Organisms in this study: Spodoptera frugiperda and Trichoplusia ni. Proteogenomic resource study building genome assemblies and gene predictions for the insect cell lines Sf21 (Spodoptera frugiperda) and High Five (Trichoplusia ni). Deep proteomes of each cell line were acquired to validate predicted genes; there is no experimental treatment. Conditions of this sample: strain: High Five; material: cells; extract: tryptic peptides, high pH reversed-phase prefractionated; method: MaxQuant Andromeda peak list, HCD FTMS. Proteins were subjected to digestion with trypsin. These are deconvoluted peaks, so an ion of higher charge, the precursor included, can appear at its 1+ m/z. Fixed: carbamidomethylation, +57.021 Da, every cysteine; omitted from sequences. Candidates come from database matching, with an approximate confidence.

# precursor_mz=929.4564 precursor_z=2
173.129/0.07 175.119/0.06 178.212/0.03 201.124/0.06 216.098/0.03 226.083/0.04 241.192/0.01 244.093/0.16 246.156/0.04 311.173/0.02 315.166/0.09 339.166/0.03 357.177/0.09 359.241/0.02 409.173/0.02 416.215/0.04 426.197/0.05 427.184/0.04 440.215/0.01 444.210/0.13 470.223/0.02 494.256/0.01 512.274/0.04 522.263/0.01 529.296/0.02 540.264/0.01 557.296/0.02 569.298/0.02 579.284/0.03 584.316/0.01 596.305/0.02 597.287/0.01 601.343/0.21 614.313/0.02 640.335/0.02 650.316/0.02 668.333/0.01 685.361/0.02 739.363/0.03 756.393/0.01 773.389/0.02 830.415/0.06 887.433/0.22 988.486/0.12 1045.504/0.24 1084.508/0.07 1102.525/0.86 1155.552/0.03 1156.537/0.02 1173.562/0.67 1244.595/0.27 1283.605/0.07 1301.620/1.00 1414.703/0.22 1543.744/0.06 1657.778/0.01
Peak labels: 173.129 a2; 175.119 y1; 201.124 b2; 216.098 internal GGT; 226.083 internal NE-H2O; 244.093 internal NE; 246.156 y2; 315.166 b3; 339.166 internal LNE-H2O; 357.177 internal LNE; 359.241 y3; 416.215 a4; 426.197 b4-H2O; 427.184 b4-NH3; 444.210 b4; 529.296 a5; 540.264 b5-NH3; 557.296 b5; 584.316 y5-NH3; 596.305 b6-H2O; 597.287 b6-NH3; 601.343 y5; 614.313 b6; 668.333 b7-NH3; 739.363 b8-NH3; 756.393 b8; 773.389 y7; 830.415 y8; 887.433 y9; 988.486 y10; 1045.504 y11; 1084.508 y12-H2O; 1102.525 y12; 1155.552 y13-H2O; 1156.537 y13-NH3; 1173.562 y13; 1244.595 y14; 1283.605 y15-H2O; 1301.620 y15; 1414.703 y16; 1543.744 y17; 1657.778 y18
Best hit: SLNELGAAGGTGGGDNQLAR
Posterior probability: 0.99
Modifications: none | Monoisotopic mass: 1856.8977 Da | Precursor error: +0.3 ppm | Explained intensity: 95% | Backbone bonds with an ion: 16 of 19 | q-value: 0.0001 | Protein's organism: Trichoplusia ni | Measured neutral mass: 1856.898 Da | Order not fixed by the main ion series: S1-L2, G14-D15, N16-Q17